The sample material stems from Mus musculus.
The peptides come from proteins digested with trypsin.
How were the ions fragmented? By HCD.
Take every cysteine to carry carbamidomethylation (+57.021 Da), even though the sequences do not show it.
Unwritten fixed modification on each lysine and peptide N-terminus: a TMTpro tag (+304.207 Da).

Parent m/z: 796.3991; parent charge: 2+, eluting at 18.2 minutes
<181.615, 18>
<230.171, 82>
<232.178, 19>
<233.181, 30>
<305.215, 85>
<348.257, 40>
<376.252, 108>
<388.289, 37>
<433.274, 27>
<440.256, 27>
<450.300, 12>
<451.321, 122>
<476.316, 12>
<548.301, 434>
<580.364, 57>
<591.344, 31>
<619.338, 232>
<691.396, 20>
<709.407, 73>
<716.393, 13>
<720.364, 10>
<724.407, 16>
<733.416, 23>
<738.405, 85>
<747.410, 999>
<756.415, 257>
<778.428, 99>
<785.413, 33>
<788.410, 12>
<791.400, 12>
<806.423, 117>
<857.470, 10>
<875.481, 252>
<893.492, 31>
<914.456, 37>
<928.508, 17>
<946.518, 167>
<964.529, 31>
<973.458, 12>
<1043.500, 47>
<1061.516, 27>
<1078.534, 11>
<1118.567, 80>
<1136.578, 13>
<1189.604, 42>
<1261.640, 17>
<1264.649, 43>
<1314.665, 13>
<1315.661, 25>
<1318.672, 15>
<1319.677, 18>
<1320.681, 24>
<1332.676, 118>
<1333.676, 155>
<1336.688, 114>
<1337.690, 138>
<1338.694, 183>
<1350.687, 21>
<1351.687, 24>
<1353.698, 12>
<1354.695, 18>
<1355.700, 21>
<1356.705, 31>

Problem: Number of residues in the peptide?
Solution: 9 residues in total.

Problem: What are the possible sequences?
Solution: AGDAPS[+79.9663]EEK (prob. 0.99)

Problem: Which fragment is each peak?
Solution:
- precursor-H3PO4++, 747.410
- b3, 548.301
- y5-H3PO4, 875.481
- b4, 619.338
- y6-H3PO4, 946.518
- y1, 451.321
- b1, 376.252
- y4-H3PO4, 778.428
- whole tag, 305.215
- y8-H3PO4, 1118.567
- y3, 709.407
- y2, 580.364
- b8-H3PO4, 1043.500
- a1, 348.257
- b7-H3PO4, 914.456
- b6-H3PO4, 785.413
- a4, 591.344
- b2, 433.274
- y3-H2O, 691.396
- b5, 716.393
- y5, 973.458

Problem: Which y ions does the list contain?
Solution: y1, y2, y3 and y5.

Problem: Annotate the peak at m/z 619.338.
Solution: The m/z 619.338 peak is b4, meaning the first 4 residues (AGDA), charge 1+.

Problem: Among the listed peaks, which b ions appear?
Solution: b1, b2, b3, b4 and b5.